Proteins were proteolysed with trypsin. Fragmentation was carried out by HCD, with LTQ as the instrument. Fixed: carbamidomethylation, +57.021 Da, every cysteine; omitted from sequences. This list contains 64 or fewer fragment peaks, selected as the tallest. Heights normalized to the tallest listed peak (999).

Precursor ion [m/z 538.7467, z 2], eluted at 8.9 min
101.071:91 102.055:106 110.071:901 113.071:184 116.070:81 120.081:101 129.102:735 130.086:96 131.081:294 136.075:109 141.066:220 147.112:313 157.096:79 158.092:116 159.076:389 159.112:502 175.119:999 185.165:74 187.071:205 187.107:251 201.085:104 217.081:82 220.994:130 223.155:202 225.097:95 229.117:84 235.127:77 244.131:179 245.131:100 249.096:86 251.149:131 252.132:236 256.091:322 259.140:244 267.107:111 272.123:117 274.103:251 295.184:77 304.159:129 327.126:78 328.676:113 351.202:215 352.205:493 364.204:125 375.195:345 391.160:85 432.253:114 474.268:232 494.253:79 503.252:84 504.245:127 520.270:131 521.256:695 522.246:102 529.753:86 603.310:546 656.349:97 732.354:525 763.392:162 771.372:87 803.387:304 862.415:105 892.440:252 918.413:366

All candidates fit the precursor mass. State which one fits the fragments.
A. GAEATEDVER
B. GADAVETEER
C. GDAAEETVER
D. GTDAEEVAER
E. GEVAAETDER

GTDAEEVAER (D). b and y ions with a match: 2 for A, 2 for B, 2 for C, 10 for D and 3 for E.

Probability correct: 0.99
Annotation: 175.119 [y(1)], 603.310 [y(5)], 732.354 [y(6)], 159.076 [b(2)], 918.413 [y(8)], 375.195 [y(3)], 256.091 [b(3)-H2O], 803.387 [y(7)], 131.081 [a(2)], 274.103 [b(3)], 474.268 [y(4)], 141.066 [b(2)-H2O], 304.159 [y(2)], 158.092 [y(1)-NH3], 102.055 [E immonium], 327.126 [b(4)-H2O]